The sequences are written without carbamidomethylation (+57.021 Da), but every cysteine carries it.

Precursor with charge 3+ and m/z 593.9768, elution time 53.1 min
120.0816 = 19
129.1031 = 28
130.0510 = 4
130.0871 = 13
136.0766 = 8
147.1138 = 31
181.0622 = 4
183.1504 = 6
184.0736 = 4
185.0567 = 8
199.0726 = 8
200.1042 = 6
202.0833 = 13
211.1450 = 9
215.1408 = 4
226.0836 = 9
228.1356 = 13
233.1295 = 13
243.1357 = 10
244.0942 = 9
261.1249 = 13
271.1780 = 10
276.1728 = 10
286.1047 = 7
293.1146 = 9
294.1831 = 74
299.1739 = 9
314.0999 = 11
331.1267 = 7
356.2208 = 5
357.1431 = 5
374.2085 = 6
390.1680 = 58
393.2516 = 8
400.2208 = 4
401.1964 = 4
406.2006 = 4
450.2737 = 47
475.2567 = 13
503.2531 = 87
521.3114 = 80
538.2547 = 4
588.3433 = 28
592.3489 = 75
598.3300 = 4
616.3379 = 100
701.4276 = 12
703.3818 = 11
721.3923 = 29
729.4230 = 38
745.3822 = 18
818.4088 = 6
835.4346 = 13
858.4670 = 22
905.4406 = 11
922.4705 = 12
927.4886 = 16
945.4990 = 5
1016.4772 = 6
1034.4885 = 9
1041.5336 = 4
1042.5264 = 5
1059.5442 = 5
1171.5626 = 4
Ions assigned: 147.1138 = y1+; 294.1831 = y2+; 393.2516 = y3+; 450.2737 = y4+; 521.3114 = y5+; 592.3489 = y6+; 721.3923 = y7+; 835.4346 = y8+; 922.4705 = y9+; 211.1450 = b2+; 374.2085 = b3+; 503.2531 = b4+; 616.3379 = b5+; 729.4230 = b6+; 858.4670 = b7+; 945.4990 = b8+; 1059.5442 = b9+; 129.1031 = y1-H2O+; 130.0871 = y1-NH3+; 276.1728 = y2-H2O+; 703.3818 = y7-H2O+; 818.4088 = y8-NH3+; 905.4406 = y9-NH3+; 1034.4885 = y10-NH3+; 598.3300 = b5-H2O+; 927.4886 = b8-H2O+; 1041.5336 = b9-H2O+; 1171.5626 = b10-NH3+; 183.1504 = a2+; 475.2567 = a4+; 588.3433 = a5+; 701.4276 = a6+; 184.0736 = int(SN-H2O); 200.1042 = int(AAG); 202.0833 = int(SN); 215.1408 = int(EI-CO); 226.0836 = int(NE-H2O); 228.1356 = int(AGV); 233.1295 = int(PY-CO); 243.1357 = int(EI); 244.0942 = int(NE); 261.1249 = int(PY); 293.1146 = int(YE); 299.1739 = int(AAGV); 331.1267 = int(ESN); 356.2208 = int(EIL); 390.1680 = int(PYE); 406.2006 = int(YEI); 745.3822 = int(PYEILE); 120.0816 = immonium F; 136.0766 = immonium Y
Call: IPYEILESNEAAGVFK
Confidence: fairly high
Chemical formula: C82H126N18O26
Theoretical neutral mass: 1778.9091 Da
Mass error: -0.3 ppm
Intensity explained: 93%
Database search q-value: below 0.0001
Species: Trichoplusia ni
Order not shown by the fragments: I1-P2

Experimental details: Sampled organism(s): Trichoplusia ni. Sample details: strain: High Five cells; material: purified recombinant human UBR4/KCMF1/CALM1 complex with copurified insect proteins; extract: HisTrap affinity and size-exclusion purification. Digestion protease: trypsin. Fragmentation was carried out by HCD, with Orbitrap Exploris 480 as the instrument.